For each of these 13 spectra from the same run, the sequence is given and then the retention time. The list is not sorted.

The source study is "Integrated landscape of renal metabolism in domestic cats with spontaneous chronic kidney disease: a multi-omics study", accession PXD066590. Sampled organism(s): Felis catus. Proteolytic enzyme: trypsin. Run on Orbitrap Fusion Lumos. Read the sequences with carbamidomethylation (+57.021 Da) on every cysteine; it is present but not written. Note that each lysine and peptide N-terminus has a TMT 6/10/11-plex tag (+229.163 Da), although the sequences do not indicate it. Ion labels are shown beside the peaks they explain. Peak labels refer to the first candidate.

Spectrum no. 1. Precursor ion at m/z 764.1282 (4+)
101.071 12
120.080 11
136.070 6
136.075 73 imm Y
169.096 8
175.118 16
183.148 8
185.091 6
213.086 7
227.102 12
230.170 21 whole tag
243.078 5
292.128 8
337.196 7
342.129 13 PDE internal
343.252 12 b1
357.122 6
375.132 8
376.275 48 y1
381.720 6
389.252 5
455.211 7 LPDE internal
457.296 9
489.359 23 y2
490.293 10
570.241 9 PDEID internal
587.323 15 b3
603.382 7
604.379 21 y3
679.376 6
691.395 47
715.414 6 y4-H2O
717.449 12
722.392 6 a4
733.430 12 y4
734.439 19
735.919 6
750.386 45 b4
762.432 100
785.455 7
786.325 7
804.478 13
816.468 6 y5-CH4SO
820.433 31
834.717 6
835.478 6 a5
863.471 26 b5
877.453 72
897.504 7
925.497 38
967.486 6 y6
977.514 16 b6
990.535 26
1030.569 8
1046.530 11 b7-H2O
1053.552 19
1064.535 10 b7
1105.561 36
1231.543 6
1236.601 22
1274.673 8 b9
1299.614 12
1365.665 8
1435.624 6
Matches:
1. LDEYLNSPLPDEIDENSM(ox)EDIK (very strong, 99%)
RT: 147.5 min

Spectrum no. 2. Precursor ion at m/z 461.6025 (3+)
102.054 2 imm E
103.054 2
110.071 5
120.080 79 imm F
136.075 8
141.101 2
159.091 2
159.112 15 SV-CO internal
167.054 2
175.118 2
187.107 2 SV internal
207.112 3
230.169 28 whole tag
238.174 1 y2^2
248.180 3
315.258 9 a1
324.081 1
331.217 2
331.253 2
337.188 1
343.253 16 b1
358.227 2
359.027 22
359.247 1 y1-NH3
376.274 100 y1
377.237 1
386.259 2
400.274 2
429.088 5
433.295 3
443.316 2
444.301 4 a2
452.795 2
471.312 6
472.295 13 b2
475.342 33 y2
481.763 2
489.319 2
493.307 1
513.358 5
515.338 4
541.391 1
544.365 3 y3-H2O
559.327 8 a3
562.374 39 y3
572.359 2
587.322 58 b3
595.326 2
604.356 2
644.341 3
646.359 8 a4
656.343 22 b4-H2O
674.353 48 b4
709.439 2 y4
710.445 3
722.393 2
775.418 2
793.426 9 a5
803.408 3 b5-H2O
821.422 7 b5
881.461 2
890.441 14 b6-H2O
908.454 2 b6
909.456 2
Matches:
1. IEDSFSVK (very strong, 99%)
RT: 91.6 min

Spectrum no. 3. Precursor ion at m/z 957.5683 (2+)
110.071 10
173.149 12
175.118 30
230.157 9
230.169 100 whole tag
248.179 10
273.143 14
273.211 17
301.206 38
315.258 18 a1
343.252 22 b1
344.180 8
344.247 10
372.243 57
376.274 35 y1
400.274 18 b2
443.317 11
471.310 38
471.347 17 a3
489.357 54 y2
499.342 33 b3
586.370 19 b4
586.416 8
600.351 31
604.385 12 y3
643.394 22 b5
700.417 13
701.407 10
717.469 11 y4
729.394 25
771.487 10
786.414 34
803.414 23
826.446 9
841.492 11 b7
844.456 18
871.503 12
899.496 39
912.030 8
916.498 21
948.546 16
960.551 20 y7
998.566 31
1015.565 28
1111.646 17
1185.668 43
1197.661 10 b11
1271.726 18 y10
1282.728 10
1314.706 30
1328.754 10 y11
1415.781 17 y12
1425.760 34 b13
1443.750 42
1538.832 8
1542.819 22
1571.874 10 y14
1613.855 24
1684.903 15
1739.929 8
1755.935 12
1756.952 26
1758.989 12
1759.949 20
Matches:
1. IGVSGPTLGGELDLK (very strong, 99%)
RT: 134.2 min

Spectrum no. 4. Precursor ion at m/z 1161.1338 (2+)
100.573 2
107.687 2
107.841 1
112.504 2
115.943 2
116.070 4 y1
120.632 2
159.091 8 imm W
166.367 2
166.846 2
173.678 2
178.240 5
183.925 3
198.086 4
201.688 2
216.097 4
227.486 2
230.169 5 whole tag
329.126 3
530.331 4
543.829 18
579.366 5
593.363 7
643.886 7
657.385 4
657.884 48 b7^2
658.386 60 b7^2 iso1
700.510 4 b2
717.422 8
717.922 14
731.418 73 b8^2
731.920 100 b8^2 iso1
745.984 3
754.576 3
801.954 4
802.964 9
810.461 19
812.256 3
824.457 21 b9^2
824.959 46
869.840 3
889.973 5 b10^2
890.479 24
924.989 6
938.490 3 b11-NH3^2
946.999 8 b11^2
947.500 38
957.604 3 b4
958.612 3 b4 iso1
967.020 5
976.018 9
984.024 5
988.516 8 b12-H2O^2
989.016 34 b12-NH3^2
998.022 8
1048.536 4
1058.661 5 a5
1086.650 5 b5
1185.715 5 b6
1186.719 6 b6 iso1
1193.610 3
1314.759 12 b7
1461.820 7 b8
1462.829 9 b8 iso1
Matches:
1. LKEQEVEFWMNTIVP (very strong, 99%)
RT: 157.2 min

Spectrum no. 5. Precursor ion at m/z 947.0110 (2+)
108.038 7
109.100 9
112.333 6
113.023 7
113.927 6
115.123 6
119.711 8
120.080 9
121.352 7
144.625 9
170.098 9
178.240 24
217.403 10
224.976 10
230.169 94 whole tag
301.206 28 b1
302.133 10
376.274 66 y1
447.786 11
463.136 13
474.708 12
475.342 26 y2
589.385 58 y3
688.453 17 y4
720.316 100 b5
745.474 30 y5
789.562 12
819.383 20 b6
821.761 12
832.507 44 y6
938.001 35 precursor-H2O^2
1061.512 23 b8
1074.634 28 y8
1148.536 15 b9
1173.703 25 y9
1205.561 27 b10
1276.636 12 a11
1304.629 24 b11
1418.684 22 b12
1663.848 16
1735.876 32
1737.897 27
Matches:
1. ASGCDVELSGVNVK (very strong, 99%)
RT: 78.3 min

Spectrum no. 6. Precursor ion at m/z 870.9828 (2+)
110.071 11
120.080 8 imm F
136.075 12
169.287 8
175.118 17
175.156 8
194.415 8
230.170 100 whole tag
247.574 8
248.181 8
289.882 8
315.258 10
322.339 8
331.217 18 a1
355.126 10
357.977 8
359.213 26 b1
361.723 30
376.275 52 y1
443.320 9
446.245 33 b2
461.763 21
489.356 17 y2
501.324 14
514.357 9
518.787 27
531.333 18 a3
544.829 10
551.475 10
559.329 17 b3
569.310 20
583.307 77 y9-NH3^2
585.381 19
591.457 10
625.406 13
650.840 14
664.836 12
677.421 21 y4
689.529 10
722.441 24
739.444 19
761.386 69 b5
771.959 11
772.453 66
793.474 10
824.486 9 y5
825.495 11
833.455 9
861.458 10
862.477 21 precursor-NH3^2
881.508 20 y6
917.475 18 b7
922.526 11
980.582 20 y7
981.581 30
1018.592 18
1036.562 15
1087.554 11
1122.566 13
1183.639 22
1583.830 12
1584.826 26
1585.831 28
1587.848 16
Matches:
1. ESISDVGFGMLK (very strong, 99%)
RT: 136.2 min

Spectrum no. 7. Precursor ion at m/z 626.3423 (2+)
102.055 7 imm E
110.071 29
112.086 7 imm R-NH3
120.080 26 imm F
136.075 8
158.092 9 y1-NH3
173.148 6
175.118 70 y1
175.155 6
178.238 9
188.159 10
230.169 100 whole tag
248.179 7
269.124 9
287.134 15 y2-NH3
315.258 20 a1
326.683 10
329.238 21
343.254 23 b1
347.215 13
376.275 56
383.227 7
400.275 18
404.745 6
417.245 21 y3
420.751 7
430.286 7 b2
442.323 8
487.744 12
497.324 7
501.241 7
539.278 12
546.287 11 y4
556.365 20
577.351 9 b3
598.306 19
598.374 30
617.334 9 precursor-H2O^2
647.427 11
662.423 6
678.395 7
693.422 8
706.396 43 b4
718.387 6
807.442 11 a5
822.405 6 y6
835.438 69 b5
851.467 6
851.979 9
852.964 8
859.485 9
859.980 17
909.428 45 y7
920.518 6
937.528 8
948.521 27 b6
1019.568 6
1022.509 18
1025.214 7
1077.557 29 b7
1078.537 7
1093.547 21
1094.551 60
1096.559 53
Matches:
1. LSFEEIER (very strong, 99%)
RT: 94.6 min

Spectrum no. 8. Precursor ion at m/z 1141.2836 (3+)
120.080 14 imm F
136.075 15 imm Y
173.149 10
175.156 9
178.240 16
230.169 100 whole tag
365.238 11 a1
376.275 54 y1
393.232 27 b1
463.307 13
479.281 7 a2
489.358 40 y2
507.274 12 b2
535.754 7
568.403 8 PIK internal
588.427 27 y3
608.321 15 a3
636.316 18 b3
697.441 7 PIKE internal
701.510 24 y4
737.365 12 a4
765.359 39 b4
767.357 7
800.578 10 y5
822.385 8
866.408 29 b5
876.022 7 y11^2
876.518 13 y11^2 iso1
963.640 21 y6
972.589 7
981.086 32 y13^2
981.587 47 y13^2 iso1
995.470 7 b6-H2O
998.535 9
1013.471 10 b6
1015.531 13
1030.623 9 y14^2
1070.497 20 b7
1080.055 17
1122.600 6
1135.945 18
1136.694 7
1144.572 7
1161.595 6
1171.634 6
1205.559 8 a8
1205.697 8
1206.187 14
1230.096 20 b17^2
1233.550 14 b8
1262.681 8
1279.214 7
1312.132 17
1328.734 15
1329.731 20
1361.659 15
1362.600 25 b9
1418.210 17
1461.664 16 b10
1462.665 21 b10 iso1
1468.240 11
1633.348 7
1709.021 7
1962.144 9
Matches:
1. YNEETFGYEVPIKEEGDYVLVLK (very strong, 99%)
RT: 146.6 min

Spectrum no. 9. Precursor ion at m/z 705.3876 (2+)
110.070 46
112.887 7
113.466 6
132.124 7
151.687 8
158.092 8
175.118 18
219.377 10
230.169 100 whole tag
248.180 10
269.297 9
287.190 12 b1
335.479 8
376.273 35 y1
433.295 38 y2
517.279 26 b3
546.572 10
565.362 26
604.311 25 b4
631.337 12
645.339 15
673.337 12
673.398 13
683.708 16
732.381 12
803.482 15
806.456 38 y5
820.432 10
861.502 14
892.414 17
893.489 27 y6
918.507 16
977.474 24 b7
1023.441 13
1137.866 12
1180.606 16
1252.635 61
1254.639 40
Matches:
1. GTESPFEGK (very strong, 99%)
RT: 44.4 min

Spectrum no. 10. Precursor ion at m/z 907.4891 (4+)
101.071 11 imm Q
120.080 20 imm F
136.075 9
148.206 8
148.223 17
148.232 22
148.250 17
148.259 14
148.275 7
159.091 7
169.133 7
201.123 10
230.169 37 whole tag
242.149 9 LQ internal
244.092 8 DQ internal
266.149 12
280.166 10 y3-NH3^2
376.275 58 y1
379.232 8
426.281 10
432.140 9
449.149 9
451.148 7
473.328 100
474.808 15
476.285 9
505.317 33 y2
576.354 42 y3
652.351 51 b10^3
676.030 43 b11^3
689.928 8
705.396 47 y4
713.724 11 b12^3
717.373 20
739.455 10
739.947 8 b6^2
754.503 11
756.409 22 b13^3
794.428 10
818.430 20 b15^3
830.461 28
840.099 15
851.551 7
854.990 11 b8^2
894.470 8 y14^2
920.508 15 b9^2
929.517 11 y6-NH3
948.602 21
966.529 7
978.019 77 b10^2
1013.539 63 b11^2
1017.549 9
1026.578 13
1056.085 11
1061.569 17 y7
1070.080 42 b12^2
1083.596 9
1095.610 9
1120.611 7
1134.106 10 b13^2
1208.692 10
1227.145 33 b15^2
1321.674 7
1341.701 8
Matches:
1. KEKEFEETMDALQADIDQLEAEK (very strong, 99%)
RT: 153.7 min

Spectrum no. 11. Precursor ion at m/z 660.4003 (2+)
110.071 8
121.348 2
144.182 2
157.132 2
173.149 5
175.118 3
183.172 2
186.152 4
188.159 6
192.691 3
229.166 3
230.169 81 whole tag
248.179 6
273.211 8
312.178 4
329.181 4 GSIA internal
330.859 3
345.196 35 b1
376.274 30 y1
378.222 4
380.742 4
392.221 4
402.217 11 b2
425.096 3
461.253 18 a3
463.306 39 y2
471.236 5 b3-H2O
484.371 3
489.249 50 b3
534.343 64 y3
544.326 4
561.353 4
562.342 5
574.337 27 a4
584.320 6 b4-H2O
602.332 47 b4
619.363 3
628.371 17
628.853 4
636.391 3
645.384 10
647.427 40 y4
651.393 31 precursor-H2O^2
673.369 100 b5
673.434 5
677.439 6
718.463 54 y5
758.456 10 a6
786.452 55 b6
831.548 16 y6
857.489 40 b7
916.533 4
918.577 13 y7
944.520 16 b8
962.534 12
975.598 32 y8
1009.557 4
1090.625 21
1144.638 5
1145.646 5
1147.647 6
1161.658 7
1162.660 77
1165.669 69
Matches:
1. DGSIAIASK (strong, 90%)
RT: 49.7 min

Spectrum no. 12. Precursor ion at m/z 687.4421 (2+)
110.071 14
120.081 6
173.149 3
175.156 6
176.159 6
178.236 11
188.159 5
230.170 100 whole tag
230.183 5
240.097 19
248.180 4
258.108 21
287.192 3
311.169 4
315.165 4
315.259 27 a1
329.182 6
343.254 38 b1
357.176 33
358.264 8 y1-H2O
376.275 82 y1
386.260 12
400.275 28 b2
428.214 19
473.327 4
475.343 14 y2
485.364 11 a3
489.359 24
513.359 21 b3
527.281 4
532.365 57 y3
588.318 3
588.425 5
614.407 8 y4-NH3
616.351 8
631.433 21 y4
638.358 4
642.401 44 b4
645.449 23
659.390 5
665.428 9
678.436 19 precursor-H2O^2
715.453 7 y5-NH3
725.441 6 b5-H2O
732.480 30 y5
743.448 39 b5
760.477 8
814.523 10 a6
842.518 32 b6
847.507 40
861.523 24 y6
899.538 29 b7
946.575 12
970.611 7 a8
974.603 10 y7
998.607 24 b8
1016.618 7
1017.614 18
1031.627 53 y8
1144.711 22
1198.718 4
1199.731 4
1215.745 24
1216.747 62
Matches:
1. LGLETVGVK (very strong, 99%)
RT: 104.3 min

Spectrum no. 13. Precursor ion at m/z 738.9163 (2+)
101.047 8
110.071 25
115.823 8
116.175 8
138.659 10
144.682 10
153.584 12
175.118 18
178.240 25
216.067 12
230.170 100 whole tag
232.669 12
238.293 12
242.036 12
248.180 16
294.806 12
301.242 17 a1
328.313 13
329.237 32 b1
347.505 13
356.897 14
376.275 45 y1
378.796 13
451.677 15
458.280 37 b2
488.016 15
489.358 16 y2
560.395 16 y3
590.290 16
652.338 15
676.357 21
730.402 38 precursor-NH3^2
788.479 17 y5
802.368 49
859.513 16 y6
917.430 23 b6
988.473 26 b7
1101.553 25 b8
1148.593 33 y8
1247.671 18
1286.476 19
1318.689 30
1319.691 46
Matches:
1. VECANNALK (very strong, 99%)
RT: 37.5 min